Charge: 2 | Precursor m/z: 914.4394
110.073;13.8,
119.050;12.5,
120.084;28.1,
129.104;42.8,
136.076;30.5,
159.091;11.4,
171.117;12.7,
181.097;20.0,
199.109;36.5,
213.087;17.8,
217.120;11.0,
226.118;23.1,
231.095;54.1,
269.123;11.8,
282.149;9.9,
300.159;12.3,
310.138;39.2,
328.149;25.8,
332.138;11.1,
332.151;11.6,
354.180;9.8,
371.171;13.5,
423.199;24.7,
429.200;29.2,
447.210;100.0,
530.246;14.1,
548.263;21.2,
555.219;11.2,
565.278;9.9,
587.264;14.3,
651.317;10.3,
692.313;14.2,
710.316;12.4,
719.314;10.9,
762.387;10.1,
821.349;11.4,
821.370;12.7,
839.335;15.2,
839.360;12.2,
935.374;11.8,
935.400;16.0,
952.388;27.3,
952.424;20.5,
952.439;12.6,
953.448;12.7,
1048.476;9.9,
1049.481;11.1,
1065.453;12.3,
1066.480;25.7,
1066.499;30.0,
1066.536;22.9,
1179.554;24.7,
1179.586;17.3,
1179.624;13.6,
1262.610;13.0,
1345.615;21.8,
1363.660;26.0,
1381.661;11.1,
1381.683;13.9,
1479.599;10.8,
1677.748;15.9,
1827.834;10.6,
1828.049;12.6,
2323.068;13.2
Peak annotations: 231.095 y2-H2O | 269.123 b3 | 282.149 internal-TTP-H2O | 300.159 internal-TTP | 310.138 internal-PTE-H2O | 328.149 internal-PTE | 332.151 y3-H2O | 429.200 y4-H2O | 447.210 y4 | 530.246 y5-H2O | 548.263 y5 | 719.314 b7-H2O | 762.387 y7 | 935.400 b9-H2O | 1048.476 b10-H2O | 1049.481 b10-H2O+i | 1066.480 b10 | 1179.554 b11 | 1262.610 b12-H2O | 1363.660 b13-H2O | 1381.661 b13
First choice: NPGFSSFSEIITTPTET - 90%
Modified residues: none
Elemental formula: C81H122N18O30
Calculated monoisotopic mass: 1826.8574 Da
Mass error: +3.7 ppm
Backbone bonds with an ion: 5 of 16
From protein: Adhesion G protein-coupled receptor E5 (ADGRE5, P48960)
Protein's organism: Homo sapiens
Observed mass: 1826.864 Da
Residues whose order the peaks leave open: N1-G3, F4-I10, P14-T17

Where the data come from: Taxonomy: Homo sapiens. Conditions of this sample: run type: fraction series; strain: IHW09072; material: HLA-homozygous B lymphoblastoid cells; medium: RPMI with 15% fetal bovine serum and sodium pyruvate; extract: HLA-DQ-bound peptides (SPVL3 antibody affinity eluate); fraction: RP-HPLC fraction 24. The samples were not digested with a protease. Instrument: TripleTOF 5600.